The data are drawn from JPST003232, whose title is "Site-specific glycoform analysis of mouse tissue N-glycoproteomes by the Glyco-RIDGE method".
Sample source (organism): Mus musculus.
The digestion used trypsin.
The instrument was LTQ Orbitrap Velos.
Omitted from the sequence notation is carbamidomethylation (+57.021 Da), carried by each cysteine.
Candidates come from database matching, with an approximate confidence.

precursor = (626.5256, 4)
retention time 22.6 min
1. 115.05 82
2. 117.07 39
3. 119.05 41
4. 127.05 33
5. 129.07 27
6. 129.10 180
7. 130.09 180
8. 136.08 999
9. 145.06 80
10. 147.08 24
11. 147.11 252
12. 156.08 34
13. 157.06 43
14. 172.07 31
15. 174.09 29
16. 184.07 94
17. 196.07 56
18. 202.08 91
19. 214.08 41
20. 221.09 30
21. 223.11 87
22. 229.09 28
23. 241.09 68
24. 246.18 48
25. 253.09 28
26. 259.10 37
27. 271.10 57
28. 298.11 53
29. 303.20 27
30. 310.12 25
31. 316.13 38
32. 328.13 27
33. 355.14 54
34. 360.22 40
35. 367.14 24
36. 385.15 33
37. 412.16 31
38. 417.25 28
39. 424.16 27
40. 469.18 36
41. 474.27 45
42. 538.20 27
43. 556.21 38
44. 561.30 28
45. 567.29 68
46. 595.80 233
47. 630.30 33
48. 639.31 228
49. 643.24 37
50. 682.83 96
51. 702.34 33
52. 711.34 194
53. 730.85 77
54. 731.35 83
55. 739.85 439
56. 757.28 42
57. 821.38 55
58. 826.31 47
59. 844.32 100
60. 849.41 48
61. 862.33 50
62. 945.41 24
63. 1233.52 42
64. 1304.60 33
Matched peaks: 136.08 is imm. Y; 739.85 is y19++; 147.11 is y1; 595.80 is y15++; 639.31 is y16++; 711.34 is y18++; 130.09 is y1-NH3; 129.10 is y1-H2O; 844.32 is b13-H2O; 682.83 is y17++; 184.07 is b3-H2O; 202.08 is b3; 731.35 is y19-H2O++ iso1; 115.05 is b2; 145.06 is GS internal; 730.85 is y19-H2O++; 567.29 is y14++; 241.09 is b4-H2O; 821.38 is y20++; 355.14 is b6-H2O; 298.11 is b5-H2O; 862.33 is b13; 246.18 is y2; 849.41 is y11; 474.27 is y6; 757.28 is b12-H2O; 360.22 is y4; 117.07 is GS-CO internal; 556.21 is b9-H2O; 316.13 is b5; 643.24 is b10-H2O; 259.10 is b4; 469.18 is b8-H2O; 127.05 is GS-H2O internal; 630.30 is y16-H2O++; 702.34 is y18-H2O++; 172.07 is GGG internal; 412.16 is b7-H2O; 221.09 is YG internal; 174.09 is a3; 561.30 is y7; 417.25 is y5; 229.09 is GGGG internal; 303.20 is y3
Rank 1: GGSGGGGGSSGGSYGGSSGGGR[+14.0157]GGSSSGGGGVK - 0.85
Mods: methylation on R22
Intensity explained: 86%
Cleavages seen: 19 of 32
Species: Mus musculus
Precursor neutral mass: 2502.073 Da